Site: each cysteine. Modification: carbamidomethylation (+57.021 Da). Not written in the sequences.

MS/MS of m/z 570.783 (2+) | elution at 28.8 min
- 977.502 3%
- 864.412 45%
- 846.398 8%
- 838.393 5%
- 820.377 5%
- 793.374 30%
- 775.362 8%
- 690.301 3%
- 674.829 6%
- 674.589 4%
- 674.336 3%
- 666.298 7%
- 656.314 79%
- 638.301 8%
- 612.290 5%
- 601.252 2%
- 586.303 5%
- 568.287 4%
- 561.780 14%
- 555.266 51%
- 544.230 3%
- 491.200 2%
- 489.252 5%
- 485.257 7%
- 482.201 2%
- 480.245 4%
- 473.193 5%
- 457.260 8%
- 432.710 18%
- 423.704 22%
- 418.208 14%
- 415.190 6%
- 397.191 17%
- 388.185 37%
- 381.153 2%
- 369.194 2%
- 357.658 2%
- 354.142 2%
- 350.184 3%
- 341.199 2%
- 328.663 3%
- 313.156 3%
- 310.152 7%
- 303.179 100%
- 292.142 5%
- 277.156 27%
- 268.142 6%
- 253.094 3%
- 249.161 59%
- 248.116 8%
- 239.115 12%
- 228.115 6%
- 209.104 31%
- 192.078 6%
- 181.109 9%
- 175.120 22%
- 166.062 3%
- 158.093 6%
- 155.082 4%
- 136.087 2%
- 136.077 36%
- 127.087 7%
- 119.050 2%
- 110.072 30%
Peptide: YLAHTHDGAR (confidence 0.99)
Mods: none; Calculated monoisotopic mass: 1139.5472 Da; Backbone bonds with an ion: 8 of 9; Species: Homo sapiens; Measured neutral mass: 1139.551 Da
Peak labels: y1 = 175.120, y3 = 303.179, y4 = 418.208, y5 = 555.266, y6 = 656.314, y6²⁺ = 328.663, y7 = 793.374, y7²⁺ = 397.191, y8 = 864.412, y8²⁺ = 432.710, y9 = 977.502, y9²⁺ = 489.252, b2 = 277.156, b4 = 485.257, b5 = 586.303, b7 = 838.393, y1-NH3 = 158.093, y6-H2O = 638.301, y7-H2O = 775.362, y7-H2O²⁺ = 388.185, y8-H2O = 846.398, y8-H2O²⁺ = 423.704, y9-H2O²⁺ = 480.245, b5-H2O = 568.287, b7-H2O = 820.377, a2 = 249.161, a4 = 457.260, precursor-H2O²⁺ = 561.780, int(AH-CO) = 181.109, int(AH) = 209.104, int(HT) = 239.115, int(HD) = 253.094, int(AHT-H2O) = 292.142, int(AHT) = 310.152, int(THD) = 354.142, int(HDGA) = 381.153, int(HTHD) = 491.200, Imm-H = 110.072, Imm-Y = 136.077

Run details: Sample origin: Homo sapiens. The data were collected using HCD fragmentation.